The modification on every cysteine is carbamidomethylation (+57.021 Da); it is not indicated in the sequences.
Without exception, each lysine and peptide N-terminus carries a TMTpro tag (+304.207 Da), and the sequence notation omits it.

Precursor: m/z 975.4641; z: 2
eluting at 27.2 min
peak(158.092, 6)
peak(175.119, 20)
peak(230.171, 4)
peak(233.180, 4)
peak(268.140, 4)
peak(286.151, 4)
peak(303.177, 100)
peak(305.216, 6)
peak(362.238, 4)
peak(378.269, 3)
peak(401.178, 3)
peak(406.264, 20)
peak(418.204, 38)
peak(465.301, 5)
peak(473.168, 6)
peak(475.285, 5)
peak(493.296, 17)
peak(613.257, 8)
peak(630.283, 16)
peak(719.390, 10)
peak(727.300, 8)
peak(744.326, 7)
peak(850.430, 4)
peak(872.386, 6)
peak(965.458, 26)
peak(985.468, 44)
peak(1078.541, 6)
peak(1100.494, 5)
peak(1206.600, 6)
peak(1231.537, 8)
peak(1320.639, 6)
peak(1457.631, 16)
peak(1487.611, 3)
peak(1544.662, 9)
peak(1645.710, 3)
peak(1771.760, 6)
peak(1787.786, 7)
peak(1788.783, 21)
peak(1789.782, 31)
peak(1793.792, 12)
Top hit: TSPEMDIQNPDDGAR
Confidence: 0.99
Calculated monoisotopic mass: 1948.9121 Da | Precursor error: +0.8 ppm | Matched intensity: 81% | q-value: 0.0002 | Protein match: Proliferation marker protein Ki-67 (MKI67, P46013) | Location: 3127-3141 | Organism: Homo sapiens | Precursor neutral mass: 1948.914 Da | Residues whose order the peaks leave open: P3-E4, P10-D11, G13-A14
Ions assigned: 158.092 y1-NH3; 175.119 y1; 286.151 y3-NH3; 303.177 y3; 305.216 cleaved tag; 378.269 a1; 401.178 y4-NH3; 406.264 b1; 418.204 y4; 465.301 a2; 473.168 int PEMD; 475.285 b2-H2O; 493.296 b2; 613.257 y6-NH3; 630.283 y6; 719.390 b4; 727.300 y7-NH3; 744.326 y7; 850.430 b5; 872.386 y8; 965.458 b6; 985.468 y9; 1078.541 b7; 1100.494 y10; 1206.600 b8; 1231.537 y11; 1320.639 b9; 1457.631 y13; 1544.662 y14

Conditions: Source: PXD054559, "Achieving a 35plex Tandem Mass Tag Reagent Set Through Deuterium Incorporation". The sample was sourced from Homo sapiens. Sample details: material: cells. The proteins underwent trypsin digestion. Fragmentation type: HCD.